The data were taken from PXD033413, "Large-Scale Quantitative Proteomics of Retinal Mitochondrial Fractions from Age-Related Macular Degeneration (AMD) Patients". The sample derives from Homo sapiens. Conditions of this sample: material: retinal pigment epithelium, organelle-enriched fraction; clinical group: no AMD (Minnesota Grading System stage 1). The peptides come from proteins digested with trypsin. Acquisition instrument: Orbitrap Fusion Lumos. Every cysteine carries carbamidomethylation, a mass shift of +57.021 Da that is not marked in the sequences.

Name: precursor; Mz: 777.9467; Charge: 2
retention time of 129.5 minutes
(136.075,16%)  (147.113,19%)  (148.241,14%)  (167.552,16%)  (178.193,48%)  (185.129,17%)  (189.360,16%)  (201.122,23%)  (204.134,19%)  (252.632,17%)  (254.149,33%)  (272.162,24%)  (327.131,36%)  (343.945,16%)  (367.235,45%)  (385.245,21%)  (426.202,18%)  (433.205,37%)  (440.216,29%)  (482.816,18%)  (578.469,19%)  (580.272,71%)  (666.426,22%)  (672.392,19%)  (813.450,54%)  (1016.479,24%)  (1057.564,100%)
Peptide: LASLLPFPQDVINK, probability 0.90
Precursor error: -1.9 ppm; Explained intensity: 43%; Cleavages seen: 6 of 13; From protein: Aryl hydrocarbon receptor (AHR, P35869); Residues: 50-63; Observed mass: 1553.879 Da
Identified fragments:
y1: 147.113
y7: 813.450
y9: 1057.564
b2: 185.129
b3: 272.162
b4: 385.245
b3-H2O: 254.149
b4-H2O: 367.235
int. PQDV: 440.216